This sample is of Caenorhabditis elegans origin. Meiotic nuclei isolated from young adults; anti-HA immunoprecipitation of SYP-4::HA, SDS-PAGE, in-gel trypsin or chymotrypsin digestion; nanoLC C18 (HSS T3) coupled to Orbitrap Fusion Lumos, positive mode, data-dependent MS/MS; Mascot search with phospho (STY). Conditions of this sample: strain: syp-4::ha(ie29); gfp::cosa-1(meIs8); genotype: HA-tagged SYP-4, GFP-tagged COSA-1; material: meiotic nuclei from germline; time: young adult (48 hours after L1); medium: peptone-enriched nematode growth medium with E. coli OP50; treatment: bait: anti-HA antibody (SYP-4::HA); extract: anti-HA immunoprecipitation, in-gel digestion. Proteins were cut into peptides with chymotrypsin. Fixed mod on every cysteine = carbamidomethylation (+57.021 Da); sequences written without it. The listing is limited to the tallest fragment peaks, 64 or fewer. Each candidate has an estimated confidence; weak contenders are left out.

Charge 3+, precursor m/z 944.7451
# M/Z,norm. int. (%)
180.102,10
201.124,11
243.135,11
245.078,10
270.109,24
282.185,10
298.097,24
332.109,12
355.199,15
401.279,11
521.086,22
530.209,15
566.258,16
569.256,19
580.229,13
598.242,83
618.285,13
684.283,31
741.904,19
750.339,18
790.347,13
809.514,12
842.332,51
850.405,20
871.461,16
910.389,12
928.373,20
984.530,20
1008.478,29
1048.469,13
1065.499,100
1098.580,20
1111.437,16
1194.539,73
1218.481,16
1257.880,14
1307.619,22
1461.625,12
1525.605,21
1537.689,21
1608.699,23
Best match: HCTAQPM[+15.9949]PDGLADDIEGGTVNARDEF
Est. probability: 90%
Mods: oxidation on M7 | Chemical formula: C116H178N34O45S2 | Theoretical neutral mass: 2831.2127 Da | Bond coverage: 11 of 25 | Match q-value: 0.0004 | Species: Caenorhabditis elegans | Observed mass: 2831.213 Da
Fragment assignments:
201.124 → int TV
243.135 → int IE
245.078 → int DE
270.109 → int PDG
298.097 → b2
566.258 → y4
569.256 → int PDGLAD
580.229 → b5-H2O
598.242 → b5
842.332 → b7
850.405 → y7
1008.478 → y9
1048.469 → y10-NH3
1065.499 → y10
1111.437 → b10
1194.539 → y11
1307.619 → y12
1525.605 → b14
1537.689 → y14